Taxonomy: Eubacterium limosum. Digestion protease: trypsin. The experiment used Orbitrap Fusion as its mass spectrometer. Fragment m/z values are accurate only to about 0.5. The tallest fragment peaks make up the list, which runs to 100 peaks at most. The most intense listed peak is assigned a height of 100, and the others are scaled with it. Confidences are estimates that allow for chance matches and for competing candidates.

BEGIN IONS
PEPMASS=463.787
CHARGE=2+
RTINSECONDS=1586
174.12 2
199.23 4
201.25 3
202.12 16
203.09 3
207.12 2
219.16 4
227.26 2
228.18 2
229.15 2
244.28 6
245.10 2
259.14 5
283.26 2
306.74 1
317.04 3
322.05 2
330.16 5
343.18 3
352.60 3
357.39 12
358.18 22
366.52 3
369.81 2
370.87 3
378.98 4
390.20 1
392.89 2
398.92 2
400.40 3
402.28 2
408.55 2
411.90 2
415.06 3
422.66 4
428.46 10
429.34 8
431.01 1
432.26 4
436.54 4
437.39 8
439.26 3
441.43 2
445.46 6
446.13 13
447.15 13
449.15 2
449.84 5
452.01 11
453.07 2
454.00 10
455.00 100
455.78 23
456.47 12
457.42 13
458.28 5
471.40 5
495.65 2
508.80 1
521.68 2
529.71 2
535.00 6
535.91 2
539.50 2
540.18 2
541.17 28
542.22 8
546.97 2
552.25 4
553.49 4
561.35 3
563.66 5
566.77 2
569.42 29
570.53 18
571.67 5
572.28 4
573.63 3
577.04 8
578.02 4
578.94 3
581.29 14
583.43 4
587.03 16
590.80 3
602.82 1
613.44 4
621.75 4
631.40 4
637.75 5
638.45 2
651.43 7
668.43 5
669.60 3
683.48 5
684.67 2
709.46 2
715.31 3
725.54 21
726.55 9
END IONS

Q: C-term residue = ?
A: Lysine, K.

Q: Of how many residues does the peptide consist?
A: The peptide is 9 residues long.

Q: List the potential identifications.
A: {"NSGVIVLPK": "very high"}

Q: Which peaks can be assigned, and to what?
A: a2 = 174.12; b2 = 202.12; y2 = 244.28; b3 = 259.14; y3 = 357.39; b4 = 358.18; precursor-18^2 = 455.00; y4 = 456.47; b5 = 471.40; y5 = 569.42; b7 = 683.48; b7+i = 684.67; y7 = 725.54; y7+i = 726.55

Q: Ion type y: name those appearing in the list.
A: y2, y3, y4, y5 and y7.

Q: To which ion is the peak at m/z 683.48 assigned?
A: The annotation at m/z 683.48 is b7, which stands for the first 7 residues (NSGVIVL), charge 1+.